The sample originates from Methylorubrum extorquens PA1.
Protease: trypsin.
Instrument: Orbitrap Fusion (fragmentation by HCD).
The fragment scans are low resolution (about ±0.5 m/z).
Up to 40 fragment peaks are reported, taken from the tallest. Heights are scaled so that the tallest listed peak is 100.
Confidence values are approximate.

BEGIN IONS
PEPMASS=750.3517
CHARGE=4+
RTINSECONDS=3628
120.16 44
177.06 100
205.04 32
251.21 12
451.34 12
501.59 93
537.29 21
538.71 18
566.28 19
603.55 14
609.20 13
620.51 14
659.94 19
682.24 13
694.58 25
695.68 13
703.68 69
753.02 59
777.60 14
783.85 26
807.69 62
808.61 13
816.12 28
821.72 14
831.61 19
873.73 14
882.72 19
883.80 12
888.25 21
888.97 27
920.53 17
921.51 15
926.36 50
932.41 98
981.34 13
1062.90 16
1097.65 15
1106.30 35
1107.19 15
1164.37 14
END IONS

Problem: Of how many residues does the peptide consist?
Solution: Number of residues: 25.

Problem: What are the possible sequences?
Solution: {"GFMTTIHSYTNDQPSLDQMHKDLYR": "high"}

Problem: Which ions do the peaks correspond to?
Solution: 177.06 is a2 | 932.41 is y23+++ | 703.68 is y11++ | 120.16 is imm F | 1106.30 is y18++ | 205.04 is b2 | 816.12 is y13++ | 783.85 is y19+++ | 694.58 is y5 | 831.61 is y6 | 659.94 is y10++ | 566.28 is y4 | 1062.90 is y17++ | 603.55 is y9++ | 873.73 is y14++ | 695.68 is y5 iso1 | 981.34 is y16++ | 451.34 is y3

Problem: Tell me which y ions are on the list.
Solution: y3, y4, y5, y6, y9, y10, y11, y13, y14, y16, y17, y18, y19 and y23.

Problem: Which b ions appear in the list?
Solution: b2.